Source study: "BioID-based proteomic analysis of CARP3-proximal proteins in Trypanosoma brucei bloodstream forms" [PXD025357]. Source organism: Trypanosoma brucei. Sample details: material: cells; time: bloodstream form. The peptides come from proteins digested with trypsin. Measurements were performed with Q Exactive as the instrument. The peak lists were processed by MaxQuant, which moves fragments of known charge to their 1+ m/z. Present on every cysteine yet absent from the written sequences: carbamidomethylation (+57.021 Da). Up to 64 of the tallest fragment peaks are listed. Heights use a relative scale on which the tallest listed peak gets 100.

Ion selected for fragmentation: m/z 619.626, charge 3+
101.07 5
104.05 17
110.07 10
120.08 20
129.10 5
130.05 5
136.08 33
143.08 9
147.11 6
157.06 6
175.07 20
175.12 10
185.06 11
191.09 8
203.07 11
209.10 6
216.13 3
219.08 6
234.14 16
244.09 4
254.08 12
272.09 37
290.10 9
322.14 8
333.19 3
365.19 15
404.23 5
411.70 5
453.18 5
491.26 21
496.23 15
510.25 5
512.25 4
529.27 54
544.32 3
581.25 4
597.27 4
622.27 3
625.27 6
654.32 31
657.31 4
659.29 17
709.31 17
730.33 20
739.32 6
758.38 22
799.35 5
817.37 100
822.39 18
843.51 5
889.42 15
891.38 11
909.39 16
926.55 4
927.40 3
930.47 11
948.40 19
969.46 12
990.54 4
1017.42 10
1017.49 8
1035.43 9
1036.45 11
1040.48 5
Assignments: 175.12 y1, 333.19 y3, 404.23 y4, 491.26 y5, 654.32 y6, 930.47 y8, 1017.49 y9, 209.10 b2, 510.25 b5, 625.27 b6, 739.32 b7, 927.40 b9, 1040.48 b10, 909.39 b9-H2O, 322.14 internal YSA, 104.05 imm(M), 110.07 imm(H), 136.08 imm(Y)
Plausible peptides:
1. HAIGMDNTSLYYSAGTR [99%]
Backbone bonds with an ion: 12 of 16
Source protein: Nucleoside phosphorylase, putative (Tb08.29H22.830, Q57VZ2)
Protein positions: 158-174
Residues the ladder does not order: H1-A2, I3-M5, G15-T16